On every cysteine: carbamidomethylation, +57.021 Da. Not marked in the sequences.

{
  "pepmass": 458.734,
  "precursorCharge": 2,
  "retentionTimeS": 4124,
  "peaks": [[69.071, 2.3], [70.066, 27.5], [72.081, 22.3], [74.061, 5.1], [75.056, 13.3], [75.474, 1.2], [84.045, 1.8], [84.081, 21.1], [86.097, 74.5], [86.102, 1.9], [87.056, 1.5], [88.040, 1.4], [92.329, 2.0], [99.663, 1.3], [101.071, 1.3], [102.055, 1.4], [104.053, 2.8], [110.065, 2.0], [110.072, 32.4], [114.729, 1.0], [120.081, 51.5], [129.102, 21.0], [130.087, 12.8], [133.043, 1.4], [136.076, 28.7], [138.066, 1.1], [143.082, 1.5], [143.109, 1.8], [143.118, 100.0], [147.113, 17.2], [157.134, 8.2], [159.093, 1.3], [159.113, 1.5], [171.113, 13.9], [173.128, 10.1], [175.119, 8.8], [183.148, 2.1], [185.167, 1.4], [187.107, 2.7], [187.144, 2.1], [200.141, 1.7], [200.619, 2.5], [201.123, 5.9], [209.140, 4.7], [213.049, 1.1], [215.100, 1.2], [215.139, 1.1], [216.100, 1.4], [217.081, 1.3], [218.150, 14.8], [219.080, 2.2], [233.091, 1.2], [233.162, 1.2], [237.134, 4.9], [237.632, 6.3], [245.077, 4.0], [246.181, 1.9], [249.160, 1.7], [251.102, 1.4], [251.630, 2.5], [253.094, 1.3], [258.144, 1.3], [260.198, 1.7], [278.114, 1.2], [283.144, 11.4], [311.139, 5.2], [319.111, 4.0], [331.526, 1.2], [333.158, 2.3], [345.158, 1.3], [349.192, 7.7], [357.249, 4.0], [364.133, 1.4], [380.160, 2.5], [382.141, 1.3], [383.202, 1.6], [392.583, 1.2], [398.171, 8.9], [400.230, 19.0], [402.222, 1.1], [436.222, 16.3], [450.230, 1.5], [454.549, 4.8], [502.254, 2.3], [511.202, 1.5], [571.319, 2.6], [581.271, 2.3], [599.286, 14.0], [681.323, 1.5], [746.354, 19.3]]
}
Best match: GIFYSMAK
Estimated confidence: 99%
Mods: none
Theoretical neutral mass: 915.4524 Da
Cleavages seen: 6 of 7
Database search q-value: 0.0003
Source protein: Multidrug resistance-associated protein 1 (Abcc1, O35379)
Protein positions: 1516-1523
Neutral mass: 915.453 Da
Assigned peaks:
| m/z | ion |
|---|---|
| 147.11 | y1 |
| 218.15 | y2 |
| 349.19 | y3 |
| 436.22 | y4 |
| 599.29 | y5 |
| 746.35 | y6 |
| 171.11 | b2 |
| 129.10 | y1-18 |
| 130.09 | y1-17 |
| 200.14 | y2-18 |
| 201.12 | y2-17 |
| 581.27 | y5-18 |
| 143.12 | a2 |
| 219.08 | internal-SM |
| 233.09 | internal-YS-18 |
| 251.10 | internal-YS |
| 283.14 | internal-FY-28 |
| 311.14 | internal-FY |
| 364.13 | internal-YSM-18 |
| 380.16 | internal-FYS-18 |
| 382.14 | internal-YSM |
| 398.17 | internal-FYS |
| 84.08 | Imm-K-17 |
| 86.10 | Imm-L/I |
| 104.05 | Imm-M |
| 120.08 | Imm-F |
| 136.08 | Imm-Y |

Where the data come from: The sample analysed here came from Mus musculus. Experimental condition: strain: 4T1; tumor type: breast cancer; extract: membrane-enriched fraction. Digestion: trypsin. Acquisition details: instrument Q Exactive, fragmentation HCD.